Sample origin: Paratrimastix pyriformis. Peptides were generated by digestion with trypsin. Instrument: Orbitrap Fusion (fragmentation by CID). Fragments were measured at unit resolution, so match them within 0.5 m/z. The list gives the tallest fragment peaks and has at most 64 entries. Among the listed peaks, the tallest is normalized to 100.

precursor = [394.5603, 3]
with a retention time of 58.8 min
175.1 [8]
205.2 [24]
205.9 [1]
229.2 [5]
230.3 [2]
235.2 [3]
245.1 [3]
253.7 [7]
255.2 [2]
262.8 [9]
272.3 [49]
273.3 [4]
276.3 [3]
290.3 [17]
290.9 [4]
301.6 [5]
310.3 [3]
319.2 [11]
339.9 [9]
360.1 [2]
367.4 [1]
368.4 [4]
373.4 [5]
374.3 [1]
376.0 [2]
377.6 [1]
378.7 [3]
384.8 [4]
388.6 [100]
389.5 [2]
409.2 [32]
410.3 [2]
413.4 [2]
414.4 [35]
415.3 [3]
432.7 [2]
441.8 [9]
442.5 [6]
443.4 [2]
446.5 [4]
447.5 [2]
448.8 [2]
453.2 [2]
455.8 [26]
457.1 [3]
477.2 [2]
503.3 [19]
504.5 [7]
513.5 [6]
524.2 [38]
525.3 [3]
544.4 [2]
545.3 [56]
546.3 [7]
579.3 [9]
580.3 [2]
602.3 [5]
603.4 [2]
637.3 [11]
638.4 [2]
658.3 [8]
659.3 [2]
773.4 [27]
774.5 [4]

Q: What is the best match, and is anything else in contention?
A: [TMT6plex]-ALMLDHPR
Confidence: secure

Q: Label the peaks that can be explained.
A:
388.6: p-H2O 3+
545.3: b3
272.3: y2
524.2: y4
414.4: b2
409.2: y3
773.4: b5
455.8: b6 2+
205.2: y3 2+
637.3: y5
319.2: y5 2+
262.8: y4 2+
658.3: b4
175.1: y1
546.3: b3 13C
774.5: b5 13C
384.8: y6 2+
525.3: y4 13C
415.3: b2 13C
410.3: y3 13C
638.4: y5 13C
659.3: b4 13C

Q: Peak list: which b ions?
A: b2, b3, b4, b5 and b6.

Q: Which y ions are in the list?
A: y1, y2, y3, y4, y5 and y6.

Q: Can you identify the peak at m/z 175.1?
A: m/z: 175.1 | Ion: y1 | Description: the last residue (R), charge 1+